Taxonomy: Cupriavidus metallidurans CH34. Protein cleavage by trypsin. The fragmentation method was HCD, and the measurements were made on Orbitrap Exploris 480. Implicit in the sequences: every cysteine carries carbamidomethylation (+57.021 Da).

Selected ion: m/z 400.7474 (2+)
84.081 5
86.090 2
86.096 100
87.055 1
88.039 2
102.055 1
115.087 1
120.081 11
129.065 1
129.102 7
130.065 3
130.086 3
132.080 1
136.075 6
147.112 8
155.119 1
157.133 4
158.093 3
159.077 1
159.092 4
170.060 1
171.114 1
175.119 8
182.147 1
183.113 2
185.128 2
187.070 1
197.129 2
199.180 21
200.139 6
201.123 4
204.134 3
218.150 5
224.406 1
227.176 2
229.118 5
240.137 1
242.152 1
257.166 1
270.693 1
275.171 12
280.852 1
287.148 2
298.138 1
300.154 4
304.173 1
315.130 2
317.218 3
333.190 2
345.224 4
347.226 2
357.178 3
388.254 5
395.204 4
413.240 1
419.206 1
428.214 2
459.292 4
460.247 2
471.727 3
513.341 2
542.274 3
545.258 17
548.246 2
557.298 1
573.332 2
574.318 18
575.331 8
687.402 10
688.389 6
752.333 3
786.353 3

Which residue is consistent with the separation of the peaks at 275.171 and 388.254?
For a gap of 113.083, the match is leucine or isoleucine (L/I), with residue mass 113.084.

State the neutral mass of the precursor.
Evaluating 2 × (m/z − 1.00728) gives 799.480 Da.

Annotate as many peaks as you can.
147.112 -> y1 +K, 218.150 -> y2 +A, 275.171 -> y3 +G, 388.254 -> y4 +L, 459.292 -> y5 +A, 574.318 -> y6 +D, 687.402 -> y7 +L, 227.176 -> b2 +LL, 413.240 -> b4 +DA, 129.102 -> y1-H2O, 130.086 -> y1-NH3, 200.139 -> y2-H2O, 201.123 -> y2-NH3, 557.298 -> y6-NH3, 199.180 -> a2, 129.065 -> internal-GA, 157.133 -> internal-AL-CO, 159.077 -> internal-DA-CO, 171.114 -> internal-LG, 185.128 -> internal-AL, 187.070 -> internal-DA, 229.118 -> internal-LD, 242.152 -> internal-ALG, 300.154 -> internal-LDA, 357.178 -> internal-DALG, 84.081 -> imm(K-NH3), 86.096 -> imm(L/I), 88.039 -> imm(D)

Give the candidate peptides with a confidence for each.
{"LLDALGAK": "99%"}

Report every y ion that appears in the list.
y1, y2, y3, y4, y5, y6 and y7.

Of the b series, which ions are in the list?
b2 and b4.